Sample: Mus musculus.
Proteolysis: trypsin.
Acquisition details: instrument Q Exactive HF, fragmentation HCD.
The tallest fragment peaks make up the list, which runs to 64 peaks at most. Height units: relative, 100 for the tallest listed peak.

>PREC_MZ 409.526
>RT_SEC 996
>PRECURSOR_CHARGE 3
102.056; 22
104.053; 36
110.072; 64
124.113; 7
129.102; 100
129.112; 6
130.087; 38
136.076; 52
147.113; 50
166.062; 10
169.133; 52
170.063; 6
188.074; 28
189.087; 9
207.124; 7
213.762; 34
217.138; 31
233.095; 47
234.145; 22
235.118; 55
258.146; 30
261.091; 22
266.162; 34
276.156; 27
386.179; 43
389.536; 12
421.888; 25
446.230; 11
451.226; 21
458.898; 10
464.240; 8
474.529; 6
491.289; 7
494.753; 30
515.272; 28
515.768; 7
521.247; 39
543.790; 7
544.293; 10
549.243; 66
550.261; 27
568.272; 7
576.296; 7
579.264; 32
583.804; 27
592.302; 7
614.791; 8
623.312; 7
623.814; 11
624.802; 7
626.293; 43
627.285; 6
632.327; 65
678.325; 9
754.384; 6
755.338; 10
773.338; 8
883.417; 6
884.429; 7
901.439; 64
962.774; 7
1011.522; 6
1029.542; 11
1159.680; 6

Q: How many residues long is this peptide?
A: Its length is 11 residues.

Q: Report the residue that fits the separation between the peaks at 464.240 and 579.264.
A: With a residue mass of 115.027, aspartate (D) matches the gap of 115.024.

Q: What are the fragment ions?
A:
147.113  y1 +K
234.145  y2 +S
464.240  y4 +TE
579.264  y5 +D
386.179  b4
549.243  b5 +Y
129.102  y1-18
130.087  y1-17
446.230  y4-18
129.112  a1
521.247  a5
102.056  immonium E
136.076  immonium Y

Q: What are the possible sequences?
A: RGDGYVDTESK
Estimated confidence: 99%
Could also be: none

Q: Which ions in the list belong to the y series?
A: y1, y2, y4 and y5.